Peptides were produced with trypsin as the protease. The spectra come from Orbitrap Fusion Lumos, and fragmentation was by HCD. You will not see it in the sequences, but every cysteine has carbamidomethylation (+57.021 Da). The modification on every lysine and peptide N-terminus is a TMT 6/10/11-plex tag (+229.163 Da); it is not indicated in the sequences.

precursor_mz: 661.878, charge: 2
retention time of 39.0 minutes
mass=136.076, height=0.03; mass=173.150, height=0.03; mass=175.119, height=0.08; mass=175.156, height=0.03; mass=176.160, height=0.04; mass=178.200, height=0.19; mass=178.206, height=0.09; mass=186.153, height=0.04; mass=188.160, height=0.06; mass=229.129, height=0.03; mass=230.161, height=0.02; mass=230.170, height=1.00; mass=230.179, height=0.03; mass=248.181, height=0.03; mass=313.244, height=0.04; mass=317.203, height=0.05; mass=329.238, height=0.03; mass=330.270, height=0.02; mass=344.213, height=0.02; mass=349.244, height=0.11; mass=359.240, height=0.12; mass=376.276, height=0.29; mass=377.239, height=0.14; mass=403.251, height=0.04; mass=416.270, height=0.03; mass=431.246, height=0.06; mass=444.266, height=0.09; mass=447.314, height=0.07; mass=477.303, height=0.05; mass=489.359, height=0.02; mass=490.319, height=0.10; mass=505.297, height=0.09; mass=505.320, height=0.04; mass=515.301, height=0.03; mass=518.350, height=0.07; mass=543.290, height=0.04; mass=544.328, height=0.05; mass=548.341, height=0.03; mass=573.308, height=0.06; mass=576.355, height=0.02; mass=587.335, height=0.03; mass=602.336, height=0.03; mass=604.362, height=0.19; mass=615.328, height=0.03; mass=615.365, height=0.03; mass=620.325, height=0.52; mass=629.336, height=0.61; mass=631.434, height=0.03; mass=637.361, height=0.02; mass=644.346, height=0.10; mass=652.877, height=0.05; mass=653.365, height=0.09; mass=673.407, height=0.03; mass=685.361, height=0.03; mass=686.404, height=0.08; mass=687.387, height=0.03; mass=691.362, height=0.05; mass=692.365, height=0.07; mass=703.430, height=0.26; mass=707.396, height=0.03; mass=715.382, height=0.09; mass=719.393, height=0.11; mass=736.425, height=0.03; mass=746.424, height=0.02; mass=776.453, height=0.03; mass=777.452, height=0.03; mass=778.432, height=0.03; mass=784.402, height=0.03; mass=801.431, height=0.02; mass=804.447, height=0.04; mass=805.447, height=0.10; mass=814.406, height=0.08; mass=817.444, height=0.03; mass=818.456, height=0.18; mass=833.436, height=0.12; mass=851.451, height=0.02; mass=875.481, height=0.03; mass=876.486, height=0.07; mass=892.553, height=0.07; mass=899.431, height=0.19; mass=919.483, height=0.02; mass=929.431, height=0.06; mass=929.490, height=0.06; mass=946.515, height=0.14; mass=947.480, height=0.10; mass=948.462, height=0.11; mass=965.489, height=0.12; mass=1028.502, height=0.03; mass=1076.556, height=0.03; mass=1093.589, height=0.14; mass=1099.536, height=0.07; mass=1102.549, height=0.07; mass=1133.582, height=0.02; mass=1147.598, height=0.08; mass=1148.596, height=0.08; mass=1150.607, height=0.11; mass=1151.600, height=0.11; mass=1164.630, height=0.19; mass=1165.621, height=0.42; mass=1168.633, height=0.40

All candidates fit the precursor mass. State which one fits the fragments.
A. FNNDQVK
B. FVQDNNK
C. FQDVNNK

C. b and y ions with a match: 4 for A, 8 for B and 12 for C.

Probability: 0.99
Labelled peaks: 230.170: tag ion | 349.244: a1 | 376.276: y1 | 377.239: b1 | 477.303: a2 | 490.319: y2 | 505.297: b2 | 587.335: y3-NH3 | 604.362: y3 | 620.325: b3 | 652.877: p-H2O(2+) | 653.365: p-NH3(2+) | 686.404: y4-NH3 | 703.430: y4 | 719.393: b4 | 801.431: y5-NH3 | 818.456: y5 | 833.436: b5 | 919.483: a6 | 929.490: y6-NH3 | 946.515: y6 | 947.480: b6
Looks chimeric with: GGSPYIAAK, 2+, precursor 661.40. Ions: 344.213: b2 | 431.246: b3 | 447.314: y2 | 518.350: y3 | 631.434: y4 | 691.362: b5 | 804.447: b6 | 875.481: b7